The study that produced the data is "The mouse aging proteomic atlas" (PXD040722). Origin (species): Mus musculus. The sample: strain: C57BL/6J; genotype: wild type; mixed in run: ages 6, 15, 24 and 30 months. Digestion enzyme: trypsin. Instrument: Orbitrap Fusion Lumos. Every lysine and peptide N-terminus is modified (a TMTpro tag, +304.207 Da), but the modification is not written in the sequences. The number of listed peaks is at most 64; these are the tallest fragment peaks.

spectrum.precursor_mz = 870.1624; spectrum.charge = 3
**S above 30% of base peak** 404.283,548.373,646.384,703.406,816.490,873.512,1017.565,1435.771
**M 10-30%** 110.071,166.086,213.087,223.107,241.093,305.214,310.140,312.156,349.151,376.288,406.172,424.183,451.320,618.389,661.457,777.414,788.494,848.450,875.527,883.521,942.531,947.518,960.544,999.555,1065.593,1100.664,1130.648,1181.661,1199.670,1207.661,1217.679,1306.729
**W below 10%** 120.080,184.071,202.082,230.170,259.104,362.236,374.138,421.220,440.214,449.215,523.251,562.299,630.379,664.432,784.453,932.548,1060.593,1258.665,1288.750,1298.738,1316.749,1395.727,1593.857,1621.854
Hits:
1. VPEM[Oxidation]AVPDVHLPDVQLPK (almost certain)
Mods: oxidation on M4
Formula: C106[13C]14H196N24[15N]4O33S
Intensity explained: 32%
Bond coverage: 11 of 17
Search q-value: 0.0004
Protein's organism: Mus musculus
Observed mass: 2607.465 Da
Order not shown by the fragments: P2-E3, P7-V9, P12-Q15
Fragment annotation: 110.07 = immonium H; 305.21 = intact tag; 312.16 = int. VPD; 374.14 = int. PEM[Oxidation]; 376.29 = a1; 404.28 = b1; 440.21 = int. PDVQ; 449.22 = int. PDVH; 451.32 = y1; 548.37 = y2; 562.30 = int. PDVHL; 630.38 = b3; 661.46 = y3; 777.41 = b4; 784.45 = b5-CH4SO; 848.45 = b5; 883.52 = b6-CH4SO; 947.52 = b6; 1100.66 = y7; 1258.67 = b9; 1395.73 = b10